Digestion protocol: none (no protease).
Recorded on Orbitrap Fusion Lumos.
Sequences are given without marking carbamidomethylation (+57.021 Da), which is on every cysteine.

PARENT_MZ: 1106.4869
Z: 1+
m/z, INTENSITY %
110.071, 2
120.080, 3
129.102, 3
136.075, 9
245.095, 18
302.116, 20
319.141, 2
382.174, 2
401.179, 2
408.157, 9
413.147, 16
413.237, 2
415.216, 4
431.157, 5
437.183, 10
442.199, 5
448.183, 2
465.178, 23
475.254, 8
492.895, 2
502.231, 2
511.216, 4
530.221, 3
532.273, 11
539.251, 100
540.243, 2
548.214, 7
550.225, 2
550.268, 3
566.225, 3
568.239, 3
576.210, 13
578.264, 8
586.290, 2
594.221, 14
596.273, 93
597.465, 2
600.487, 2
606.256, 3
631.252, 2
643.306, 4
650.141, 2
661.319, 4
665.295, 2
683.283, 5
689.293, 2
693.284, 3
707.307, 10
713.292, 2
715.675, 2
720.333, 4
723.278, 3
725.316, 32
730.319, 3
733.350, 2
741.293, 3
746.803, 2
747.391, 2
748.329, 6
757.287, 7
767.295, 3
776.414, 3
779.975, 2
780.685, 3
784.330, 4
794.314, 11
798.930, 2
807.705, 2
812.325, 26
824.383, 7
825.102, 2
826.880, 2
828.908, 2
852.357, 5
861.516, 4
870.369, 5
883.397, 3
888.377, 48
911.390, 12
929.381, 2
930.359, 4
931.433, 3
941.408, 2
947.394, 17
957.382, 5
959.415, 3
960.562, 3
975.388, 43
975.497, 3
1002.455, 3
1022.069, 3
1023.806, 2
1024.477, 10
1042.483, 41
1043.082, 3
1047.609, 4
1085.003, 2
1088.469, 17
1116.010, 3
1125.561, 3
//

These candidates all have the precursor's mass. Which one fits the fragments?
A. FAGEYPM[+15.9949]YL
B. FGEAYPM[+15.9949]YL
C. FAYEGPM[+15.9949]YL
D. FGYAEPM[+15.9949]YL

Result: C, FAYEGPM[+15.9949]YL.

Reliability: high
Peak labels: 120.080 imm(F), 136.075 imm(Y), 245.095 PM[+15.9949] internal, 302.116 GPM[+15.9949] internal, 382.174 b3, 408.157 PM[+15.9949]Y internal, 431.157 EGPM[+15.9949] internal, 442.199 y3, 465.178 GPM[+15.9949]Y internal, 475.254 y4-CH4SO, 511.216 b4, 532.273 y5-CH4SO, 539.251 y4, 540.243 a5, 550.225 b5-H2O, 568.239 b5, 596.273 y5, 661.319 y6-CH4SO, 665.295 b6, 707.307 y6-H2O, 725.316 y6, 748.329 b7-CH4SO, 784.330 a7, 794.314 b7-H2O, 812.325 b7, 824.383 y7-CH4SO, 870.369 y7-H2O, 888.377 y7, 911.390 b8-CH4SO, 941.408 y8-H2O, 947.394 a8, 957.382 b8-H2O, 959.415 y8, 975.388 b8, 1042.483 prec-CH4SO, 1088.469 prec-H2O